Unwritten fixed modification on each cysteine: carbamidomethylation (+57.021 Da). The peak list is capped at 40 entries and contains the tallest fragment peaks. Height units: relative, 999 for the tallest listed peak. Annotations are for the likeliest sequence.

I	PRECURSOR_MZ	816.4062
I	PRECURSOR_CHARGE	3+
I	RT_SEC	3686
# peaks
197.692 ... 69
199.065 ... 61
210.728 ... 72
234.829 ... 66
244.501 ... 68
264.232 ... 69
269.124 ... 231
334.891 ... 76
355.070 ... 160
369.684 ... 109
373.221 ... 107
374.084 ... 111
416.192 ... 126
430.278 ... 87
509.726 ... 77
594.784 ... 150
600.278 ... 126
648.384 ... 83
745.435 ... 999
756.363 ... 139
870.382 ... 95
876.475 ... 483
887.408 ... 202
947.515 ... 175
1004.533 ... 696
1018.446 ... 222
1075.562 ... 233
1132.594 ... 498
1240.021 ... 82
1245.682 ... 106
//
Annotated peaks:
430.278 → y_4
648.384 → y_6
745.435 → y_7
373.221 → y_7++
876.475 → y_8
947.515 → y_9
1004.533 → y_10
1075.562 → y_11
1132.594 → y_12
1245.682 → y_13
600.278 → b_6
269.124 → int PGN
416.192 → int PGNF
Best hit: [Acetyl]-AAPGNFPATAMMLGAGAMPAFAIAR, high, 90%
Formula: C109H171N29O29S3 | Precursor mass error: +0.3 ppm | Share of listed intensity explained: 68% | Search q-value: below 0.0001 | Protein match: Uncharacterized protein (CTHT_0074400, G0SI40) | Taxon: Chaetomium thermophilum | Neutral mass: 2446.197 Da | Order not shown by the fragments: A1-F6, P7-M12, A20-F21, A22-R25

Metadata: The sample analysed here came from Thermochaetoides thermophila. Purified complex I reduced with TCEP, alkylated with IAA, digested on S-Trap, C18 desalted; nanoLC on 50 cm C18 column, 45 min gradient, Orbitrap Fusion Lumos data-dependent HCD. Experimental condition: material: purified mitochondrial complex I. The digestion used trypsin. MS2 spectra: HCD, acquired on Orbitrap Fusion Lumos.